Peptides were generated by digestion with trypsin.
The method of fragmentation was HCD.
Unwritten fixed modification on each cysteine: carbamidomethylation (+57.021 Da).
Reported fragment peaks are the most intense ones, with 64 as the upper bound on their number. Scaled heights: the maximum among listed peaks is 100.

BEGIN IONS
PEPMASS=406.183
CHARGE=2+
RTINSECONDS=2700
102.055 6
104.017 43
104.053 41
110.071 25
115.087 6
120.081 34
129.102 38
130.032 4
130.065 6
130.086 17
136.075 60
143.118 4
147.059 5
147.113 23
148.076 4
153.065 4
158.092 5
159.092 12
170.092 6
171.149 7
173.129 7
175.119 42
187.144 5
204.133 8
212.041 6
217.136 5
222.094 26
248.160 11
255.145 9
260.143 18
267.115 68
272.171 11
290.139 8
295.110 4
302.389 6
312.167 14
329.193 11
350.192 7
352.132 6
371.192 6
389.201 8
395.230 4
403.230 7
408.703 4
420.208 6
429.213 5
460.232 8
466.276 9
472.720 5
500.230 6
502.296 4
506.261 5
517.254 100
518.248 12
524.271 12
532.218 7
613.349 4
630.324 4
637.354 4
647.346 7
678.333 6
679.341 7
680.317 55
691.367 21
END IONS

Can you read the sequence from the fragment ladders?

Precursor: m/z 406.183; charge: 2+; neutral mass: 810.351 Da.

y ladder (C-terminus first), start = water + proton (19.018):
y1 175.119: +156.101 = R
y2 272.171: +97.052 = P
y3 329.193: +57.022 = G
y4 460.232: +131.039 = M
y5 517.254: +57.022 = G
y6 680.317: +163.063 = Y
The whole peptide (MH+) lies 131.04 above the last y ion, matching M

With a proton (1.007) as the starting point, the b ladder from the N-terminus reads:
b2 295.110: +294.103 = a gap that fits F + M(+15.99), or M + Y (order open)
b3 352.132: +57.022 = G

Match = MYGMGPR, mass (calc.) = 810.352 Da.

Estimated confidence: secure
Ion assignments: M immonium at 104.053 | Y immonium at 136.075 | y1-NH3 at 158.092 | y1 at 175.119 | y2-NH3 at 255.145 | a2 at 267.115 | y2 at 272.171 | b2 at 295.110 | y3-NH3 at 312.167 | y3 at 329.193 | b3 at 352.132 | y4 at 460.232 | y5-NH3 at 500.230 | y5 at 517.254 | y5 M+1 at 518.248 | y6 at 680.317